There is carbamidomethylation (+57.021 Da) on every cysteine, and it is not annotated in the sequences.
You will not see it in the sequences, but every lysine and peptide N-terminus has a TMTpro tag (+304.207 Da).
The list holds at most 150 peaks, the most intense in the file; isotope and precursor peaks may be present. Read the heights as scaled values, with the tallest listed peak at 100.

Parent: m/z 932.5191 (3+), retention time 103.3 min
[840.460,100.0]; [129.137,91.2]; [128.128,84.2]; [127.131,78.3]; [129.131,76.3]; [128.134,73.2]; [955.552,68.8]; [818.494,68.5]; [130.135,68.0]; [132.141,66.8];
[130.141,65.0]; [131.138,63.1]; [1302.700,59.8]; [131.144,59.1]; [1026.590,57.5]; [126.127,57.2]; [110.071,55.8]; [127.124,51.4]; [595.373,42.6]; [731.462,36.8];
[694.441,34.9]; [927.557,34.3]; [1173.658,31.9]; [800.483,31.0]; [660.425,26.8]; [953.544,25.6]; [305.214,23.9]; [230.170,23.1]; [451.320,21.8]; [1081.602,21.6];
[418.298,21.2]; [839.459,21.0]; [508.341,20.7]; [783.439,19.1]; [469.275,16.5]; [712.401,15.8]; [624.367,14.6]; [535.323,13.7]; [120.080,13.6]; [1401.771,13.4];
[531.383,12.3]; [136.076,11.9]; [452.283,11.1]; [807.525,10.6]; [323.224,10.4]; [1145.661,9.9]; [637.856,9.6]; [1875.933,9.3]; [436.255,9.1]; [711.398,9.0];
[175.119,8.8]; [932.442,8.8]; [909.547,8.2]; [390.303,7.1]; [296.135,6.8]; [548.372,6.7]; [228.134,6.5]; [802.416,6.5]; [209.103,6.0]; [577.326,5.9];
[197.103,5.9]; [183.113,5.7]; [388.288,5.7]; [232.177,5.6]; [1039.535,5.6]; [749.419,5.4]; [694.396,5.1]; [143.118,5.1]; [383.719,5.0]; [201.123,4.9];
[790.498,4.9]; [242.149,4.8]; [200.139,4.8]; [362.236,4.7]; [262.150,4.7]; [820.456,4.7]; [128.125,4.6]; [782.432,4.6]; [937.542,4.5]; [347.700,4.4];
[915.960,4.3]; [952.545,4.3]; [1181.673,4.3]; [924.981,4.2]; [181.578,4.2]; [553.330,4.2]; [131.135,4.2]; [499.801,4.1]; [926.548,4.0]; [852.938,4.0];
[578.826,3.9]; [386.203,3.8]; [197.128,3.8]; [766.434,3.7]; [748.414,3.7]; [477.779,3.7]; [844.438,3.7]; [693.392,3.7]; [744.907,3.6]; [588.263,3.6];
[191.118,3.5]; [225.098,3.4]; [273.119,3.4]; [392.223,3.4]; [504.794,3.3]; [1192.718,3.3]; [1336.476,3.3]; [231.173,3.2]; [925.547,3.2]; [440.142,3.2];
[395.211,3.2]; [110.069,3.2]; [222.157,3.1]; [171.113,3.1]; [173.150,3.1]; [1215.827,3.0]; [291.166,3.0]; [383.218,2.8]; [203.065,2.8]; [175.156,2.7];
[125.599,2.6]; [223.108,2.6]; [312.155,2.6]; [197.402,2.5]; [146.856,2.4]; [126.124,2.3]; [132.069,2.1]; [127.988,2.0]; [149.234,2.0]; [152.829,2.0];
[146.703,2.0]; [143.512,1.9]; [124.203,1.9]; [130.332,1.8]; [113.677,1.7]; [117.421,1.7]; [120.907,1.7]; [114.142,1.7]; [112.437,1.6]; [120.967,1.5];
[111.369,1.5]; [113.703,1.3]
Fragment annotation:
* 110.07 = immonium H
* 120.08 = immonium F
* 126.12 = reporter
* 126.13 = reporter
* 127.12 = reporter
* 127.13 = reporter
* 128.13 = reporter
* 128.13 = reporter
* 128.13 = reporter
* 129.13 = reporter
* 129.14 = reporter
* 130.14 = reporter
* 130.14 = reporter
* 131.14 = reporter
* 131.14 = reporter
* 131.14 = reporter
* 132.14 = reporter
* 197.10 = internal SH-CO
* 200.14 = internal NL-CO
* 203.07 = internal SD
* 209.10 = internal HA
* 225.10 = internal SH
* 228.13 = internal NL
* 273.12 = internal TGN
* 296.14 = internal ASH
* 305.21 = cleaved tag
* 386.20 = internal TGNL
* 390.30 = a1
* 418.30 = b1
* 451.32 = y1
* 469.28 = b6-H2O^2
* 504.79 = b7-H2O^2
* 508.34 = y2
* 531.38 = b2
* 595.37 = y3
* 660.43 = b3
* 694.44 = y4
* 731.46 = b4
* 744.91 = b11^2
* 790.50 = y5-NH3
* 800.48 = b5-H2O
* 802.42 = b12^2
* 807.53 = y5
* 818.49 = b5
* 852.94 = b13^2
* 927.56 = a6
* 937.54 = b6-H2O
* 955.55 = b6
* 1026.59 = b7
* 1145.66 = a8
* 1173.66 = b8
* 1192.72 = y9
* 1302.70 = b9
* 1401.77 = b10
* 1875.93 = b15
Candidates:
- LLEASHAFEVSDTGNLIVSGK | high, 99%
PTMs: only the fixed ones; Molecular formula: C112[13C]14H205N27[15N]4O39; Monoisotopic mass: 2794.5362 Da; Precursor mass error: -0.3 ppm; Explained intensity: 74%; Bonds covered: 19 of 20; Source protein: Fatty acid synthase (Fasn, P19096); Residues: 937-957; Taxon: Mus musculus; Observed mass: 2794.535 Da; Residues the ladder does not order: G14-N15

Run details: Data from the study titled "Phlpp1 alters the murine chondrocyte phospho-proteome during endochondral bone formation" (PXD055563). The sample was sourced from Mus musculus. Proteolysis: trypsin. Data were collected on Orbitrap Fusion Lumos.